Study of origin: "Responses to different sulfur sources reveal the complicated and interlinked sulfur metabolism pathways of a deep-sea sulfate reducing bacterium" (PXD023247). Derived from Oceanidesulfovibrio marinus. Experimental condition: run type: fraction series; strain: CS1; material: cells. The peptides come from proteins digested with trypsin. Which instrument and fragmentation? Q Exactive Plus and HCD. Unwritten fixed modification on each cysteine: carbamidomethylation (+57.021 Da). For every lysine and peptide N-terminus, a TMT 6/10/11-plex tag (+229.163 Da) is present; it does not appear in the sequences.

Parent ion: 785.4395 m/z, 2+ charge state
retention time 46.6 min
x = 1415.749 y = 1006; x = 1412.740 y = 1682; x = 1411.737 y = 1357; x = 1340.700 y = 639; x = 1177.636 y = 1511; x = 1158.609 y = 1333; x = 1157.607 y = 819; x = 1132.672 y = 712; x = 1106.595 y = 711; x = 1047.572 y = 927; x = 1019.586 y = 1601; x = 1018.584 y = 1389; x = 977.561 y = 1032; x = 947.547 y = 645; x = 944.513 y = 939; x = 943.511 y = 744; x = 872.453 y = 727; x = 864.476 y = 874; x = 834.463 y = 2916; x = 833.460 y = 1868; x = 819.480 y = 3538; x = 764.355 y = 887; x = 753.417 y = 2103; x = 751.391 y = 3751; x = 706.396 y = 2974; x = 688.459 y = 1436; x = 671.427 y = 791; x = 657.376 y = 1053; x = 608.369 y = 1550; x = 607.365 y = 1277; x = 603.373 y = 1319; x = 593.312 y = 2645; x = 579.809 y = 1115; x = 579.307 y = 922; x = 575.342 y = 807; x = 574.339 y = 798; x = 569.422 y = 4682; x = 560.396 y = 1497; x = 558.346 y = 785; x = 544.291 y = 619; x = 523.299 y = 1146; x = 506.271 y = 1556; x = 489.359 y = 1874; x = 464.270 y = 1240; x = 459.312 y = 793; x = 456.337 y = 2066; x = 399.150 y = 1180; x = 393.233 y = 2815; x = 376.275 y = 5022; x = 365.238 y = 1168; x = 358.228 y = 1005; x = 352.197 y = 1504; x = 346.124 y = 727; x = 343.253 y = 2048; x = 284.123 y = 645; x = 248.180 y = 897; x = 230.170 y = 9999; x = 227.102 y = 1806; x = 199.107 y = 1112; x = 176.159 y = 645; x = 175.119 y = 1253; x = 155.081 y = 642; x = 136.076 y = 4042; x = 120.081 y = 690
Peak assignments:
y1 175.12
y5 523.30
y7 751.39
y8 864.48
y9 977.56
y10 1106.60
y11 1177.64
b1 393.23
b2 464.27
b3 593.31
b4 706.40
b5 819.48
b7 1047.57
y3-NH3 352.20
y5-NH3 506.27
a1 365.24
Y immonium 136.08
tag ion 230.17
Peptide candidates:
1. YAELIPMPGPPR, probability 99%
PTMs: only the fixed ones; Formula: C70[13C]4H117N16[15N]O18S; Bonds covered: 7 of 11; Species: Oceanidesulfovibrio marinus; Neutral mass: 1568.864 Da